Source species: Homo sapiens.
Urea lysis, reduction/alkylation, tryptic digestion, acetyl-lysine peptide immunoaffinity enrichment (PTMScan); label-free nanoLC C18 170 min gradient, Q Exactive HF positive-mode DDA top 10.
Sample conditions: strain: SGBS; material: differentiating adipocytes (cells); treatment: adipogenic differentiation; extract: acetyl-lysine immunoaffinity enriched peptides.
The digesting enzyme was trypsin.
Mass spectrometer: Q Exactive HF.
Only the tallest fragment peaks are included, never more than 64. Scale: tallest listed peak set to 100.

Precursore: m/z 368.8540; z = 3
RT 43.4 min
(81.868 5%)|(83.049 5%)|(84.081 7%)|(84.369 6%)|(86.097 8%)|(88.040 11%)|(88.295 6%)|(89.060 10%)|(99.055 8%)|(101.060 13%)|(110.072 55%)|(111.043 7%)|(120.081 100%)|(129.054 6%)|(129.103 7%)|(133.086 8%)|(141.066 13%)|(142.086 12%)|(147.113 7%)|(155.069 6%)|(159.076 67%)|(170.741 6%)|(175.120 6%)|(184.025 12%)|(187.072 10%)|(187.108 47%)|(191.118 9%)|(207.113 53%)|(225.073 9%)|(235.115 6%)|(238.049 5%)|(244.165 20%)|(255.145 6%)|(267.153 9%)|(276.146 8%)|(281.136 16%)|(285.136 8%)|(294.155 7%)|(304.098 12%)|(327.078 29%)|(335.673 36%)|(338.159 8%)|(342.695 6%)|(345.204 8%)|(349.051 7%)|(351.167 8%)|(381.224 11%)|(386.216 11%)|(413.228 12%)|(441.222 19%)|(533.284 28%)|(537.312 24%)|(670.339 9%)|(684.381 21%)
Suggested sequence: DASFFGVHPK
Posterior probability: 99%
Calculated mass: 1103.5400 Da
Matched intensity: 45%
Cleavages seen: 6 of 9
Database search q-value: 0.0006
Protein match: Fatty acid synthase (FASN, P49327)
Position in protein: 61-70
Organism: Homo sapiens
Termini: one end was not made by the enzyme
Order not fixed by the main ion series: D1-A2, S3-F4, G6-V7
Peaks accounted for:
(81.868 5%) unknown|(83.049 5%) unknown|(84.081 7%) Imm-K-NH3|(84.369 6%) unknown|(86.097 8%) unknown|(88.040 11%) a1|(88.295 6%) unknown|(89.060 10%) unknown|(99.055 8%) unknown|(101.060 13%) unknown|(110.072 55%) Imm-H|(111.043 7%) unknown|(120.081 100%) Imm-F|(129.054 6%) unknown|(129.103 7%) y1-H2O|(133.086 8%) unknown|(141.066 13%) unknown|(142.086 12%) unknown|(147.113 7%) y1|(155.069 6%) unknown|(159.076 67%) a2|(170.741 6%) unknown|(175.120 6%) unknown|(184.025 12%) unknown|(187.072 10%) b2|(187.108 47%) unknown|(191.118 9%) y3++|(207.113 53%) unknown|(225.073 9%) unknown|(235.115 6%) unknown|(238.049 5%) unknown|(244.165 20%) y2|(255.145 6%) unknown|(267.153 9%) unknown|(276.146 8%) unknown|(281.136 16%) unknown|(285.136 8%) unknown|(294.155 7%) int(GVH)|(304.098 12%) unknown|(327.078 29%) unknown|(335.673 36%) unknown|(338.159 8%) unknown|(342.695 6%) y6++|(345.204 8%) unknown|(349.051 7%) unknown|(351.167 8%) unknown|(381.224 11%) y3|(386.216 11%) unknown|(413.228 12%) unknown|(441.222 19%) int(FGVH)|(533.284 28%) unknown|(537.312 24%) y5|(670.339 9%) unknown|(684.381 21%) y6